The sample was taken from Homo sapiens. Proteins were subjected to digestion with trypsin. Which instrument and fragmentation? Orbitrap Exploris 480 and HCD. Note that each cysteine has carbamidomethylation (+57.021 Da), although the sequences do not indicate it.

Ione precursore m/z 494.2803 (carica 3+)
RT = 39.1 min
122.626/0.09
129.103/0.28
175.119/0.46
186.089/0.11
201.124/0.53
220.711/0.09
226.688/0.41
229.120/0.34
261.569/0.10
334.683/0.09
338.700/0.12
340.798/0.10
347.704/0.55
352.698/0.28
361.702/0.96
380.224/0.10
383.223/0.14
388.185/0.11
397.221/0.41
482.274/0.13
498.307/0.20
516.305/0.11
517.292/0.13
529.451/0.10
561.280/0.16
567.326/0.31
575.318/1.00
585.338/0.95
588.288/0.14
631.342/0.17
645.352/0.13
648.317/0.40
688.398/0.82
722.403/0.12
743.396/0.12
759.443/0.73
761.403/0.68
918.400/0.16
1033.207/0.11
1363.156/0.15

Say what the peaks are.
175.119 (y1), 575.318 (y5), 688.398 (y6), 759.443 (y7), 380.224 (y7++), 498.307 (b4), 585.338 (b5), 722.403 (b6), 361.702 (b6++), 397.221 (b7++), 482.274 (b9++), 388.185 (y3-NH3), 567.326 (b5-H2O), 352.698 (b6-H2O++), 645.352 (b12-NH3++), 201.124 (int(EV-CO)), 229.120 (int(EV))

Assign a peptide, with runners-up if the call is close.
RIEVSHALGLTER (very high)

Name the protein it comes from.
Homeobox protein Hox-C8 (HOXC8, P31273), residues 179 to 191; the same sequence is also encoded elsewhere (other genes: 1).

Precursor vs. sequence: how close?
The calculated m/z comes out at 494.2792, for an error of +2.2 ppm.

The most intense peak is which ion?
m/z: 575.318 | Ion: y5 | Description: the last 5 residues (GLTER), charge 1+

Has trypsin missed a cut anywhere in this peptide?
missed=1; after R1.